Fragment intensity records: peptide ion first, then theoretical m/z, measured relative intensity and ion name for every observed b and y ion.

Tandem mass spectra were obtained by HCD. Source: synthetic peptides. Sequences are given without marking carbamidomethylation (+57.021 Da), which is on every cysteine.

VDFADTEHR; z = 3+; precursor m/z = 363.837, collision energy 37
175.119	999	y1
215.103	70	b2
271.638	70	y4(2+)
312.178	909	y2
329.151	60	y5(2+)
441.220	230	y3
542.268	759	y4
657.295	559	y5
728.332	529	y6

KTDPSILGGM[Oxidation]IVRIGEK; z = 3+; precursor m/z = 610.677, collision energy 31
147.113	444	y1
173.092	22	b3(2+)
230.150	133	b2
276.155	22	y2
333.177	111	y3
345.177	600	b3
406.729	22	b8(2+)
407.761	44	y7(2+)
435.240	44	b9(2+)
446.261	67	y4
481.279	89	y8(2+)
509.789	67	y9(2+)
529.262	111	b5
538.300	200	y10(2+)
594.842	200	y11(2+)
602.362	444	y5
642.346	311	b6
651.384	111	y12(2+)
692.884	22	b13(2+)
694.900	89	y13(2+)
701.430	200	y6
743.427	999	y14(2+)
755.430	111	b7
800.940	266	y15(2+)
812.451	44	b8
814.515	133	y7
842.459	178	b16(2+)
851.464	378	y16(2+)
869.473	89	b9
1016.508	22	b10
1018.571	67	y9
1075.593	266	y10
1188.677	111	y11